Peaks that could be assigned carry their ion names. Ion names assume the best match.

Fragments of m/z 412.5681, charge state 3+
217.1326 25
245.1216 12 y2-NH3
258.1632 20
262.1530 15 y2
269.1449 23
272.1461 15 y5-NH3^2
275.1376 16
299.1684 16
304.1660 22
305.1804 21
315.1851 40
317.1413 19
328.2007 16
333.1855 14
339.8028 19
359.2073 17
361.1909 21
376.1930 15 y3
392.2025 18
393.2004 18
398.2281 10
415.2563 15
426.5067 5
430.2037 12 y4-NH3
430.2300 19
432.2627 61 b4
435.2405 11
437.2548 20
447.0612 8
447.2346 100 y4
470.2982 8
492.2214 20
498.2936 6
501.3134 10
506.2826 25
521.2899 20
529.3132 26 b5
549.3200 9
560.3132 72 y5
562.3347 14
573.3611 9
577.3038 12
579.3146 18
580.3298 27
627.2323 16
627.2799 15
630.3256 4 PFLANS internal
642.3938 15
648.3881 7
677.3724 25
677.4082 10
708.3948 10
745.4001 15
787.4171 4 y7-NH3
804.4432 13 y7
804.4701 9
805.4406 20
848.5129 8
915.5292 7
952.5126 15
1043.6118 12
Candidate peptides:
#1 VGKFPFLANSR, very strong
Mods: none | Formula: C58H90N16O14 | Precursor mass error: +0.2 ppm | Explained intensity: 31% | Backbone bonds with an ion: 6 of 10 | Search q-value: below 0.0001 | Source protein: Dihydrolipoyl dehydrogenase (CCNA_00346, A0A0H3C3C8) | Residues: 376-386 | Neutral mass: 1234.682 Da | Order not shown by the fragments: V1-F4, S10-R11

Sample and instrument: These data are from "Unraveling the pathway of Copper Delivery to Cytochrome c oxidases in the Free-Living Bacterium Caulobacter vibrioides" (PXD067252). Taxon: Caulobacter vibrioides NA1000. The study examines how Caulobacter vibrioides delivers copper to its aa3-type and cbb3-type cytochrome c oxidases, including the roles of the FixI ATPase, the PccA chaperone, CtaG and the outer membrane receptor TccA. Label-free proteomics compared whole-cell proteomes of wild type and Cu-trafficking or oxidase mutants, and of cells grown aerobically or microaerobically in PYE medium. Recorded for this sample: strain: NA1000; material: whole cells. Protease for the digest: trypsin. The peptides were measured on timsTOF Pro.